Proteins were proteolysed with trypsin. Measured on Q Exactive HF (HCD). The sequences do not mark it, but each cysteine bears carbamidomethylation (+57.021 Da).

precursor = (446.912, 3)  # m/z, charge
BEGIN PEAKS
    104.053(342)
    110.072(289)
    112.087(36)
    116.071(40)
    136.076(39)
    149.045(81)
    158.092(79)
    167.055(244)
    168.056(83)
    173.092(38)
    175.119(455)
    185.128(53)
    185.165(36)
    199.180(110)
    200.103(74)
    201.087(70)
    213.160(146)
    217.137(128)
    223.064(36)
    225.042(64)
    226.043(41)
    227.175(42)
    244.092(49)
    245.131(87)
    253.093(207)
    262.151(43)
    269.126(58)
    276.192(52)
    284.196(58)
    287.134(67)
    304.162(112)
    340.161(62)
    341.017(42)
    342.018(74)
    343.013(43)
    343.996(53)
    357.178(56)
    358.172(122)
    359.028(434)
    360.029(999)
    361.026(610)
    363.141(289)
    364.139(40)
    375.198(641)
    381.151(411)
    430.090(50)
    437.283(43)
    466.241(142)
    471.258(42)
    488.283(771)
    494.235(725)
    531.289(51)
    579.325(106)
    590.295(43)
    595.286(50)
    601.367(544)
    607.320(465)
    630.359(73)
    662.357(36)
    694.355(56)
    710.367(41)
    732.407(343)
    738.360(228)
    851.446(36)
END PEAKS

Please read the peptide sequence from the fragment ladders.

With a charge of 3+, the precursor at m/z 446.912 amounts to 1337.714 Da as a neutral molecule.

The y series is read from the C-terminus and starts from water plus a proton (19.018):
y1 175.119: +156.101 = R
y2 304.162: +129.043 = E
y3 375.198: +71.036 = A
y4 488.283: +113.085 = L/I
y5 601.367: +113.084 = L/I
y6 732.407: +131.040 = M
Delta mass, final y ion to intact peptide (MH+): 606.31 = an unassigned stretch

From a start of one proton (1.007), the b ions read from the N-terminal end:
b2 253.093: +252.086 = possibly D + H
b3 381.151: +128.058 = Q
b4 494.235: +113.084 = L/I
b5 607.320: +113.085 = L/I
b6 738.360: +131.040 = M
b7 851.446: +113.086 = L/I

The steps fix [gap 252.086]QLLMLLAER, where a mass stands for residues that they leave open. L stands for leucine or isoleucine, which have the same mass.

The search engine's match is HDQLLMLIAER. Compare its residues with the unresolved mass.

252.086: HD, 252.086 by calculation
Whole peptide: calculated 1337.713 Da, measured 1337.714.

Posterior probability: 99%
Identified fragments:
488.28	y4
494.24	b4
375.20	y3
601.37	y5
607.32	b5
175.12	y1
381.15	b3
732.41	y6
104.05	imm. M
110.07	imm. H
363.14	b3-H2O
738.36	b6
253.09	b2
466.24	a4
217.14	internal-LM-CO
358.17	y3-NH3
304.16	y2
199.18	internal-LL-CO
579.33	a5
245.13	internal-LM
158.09	y1-NH3
201.09	internal-AE
287.13	y2-NH3
357.18	internal-DQL
185.13	internal-IA
244.09	internal-DQ
590.30	b5-NH3
471.26	y4-NH3
227.18	internal-LL
710.37	a6
173.09	internal-AE-CO
112.09	imm. R-NH3
851.45	b7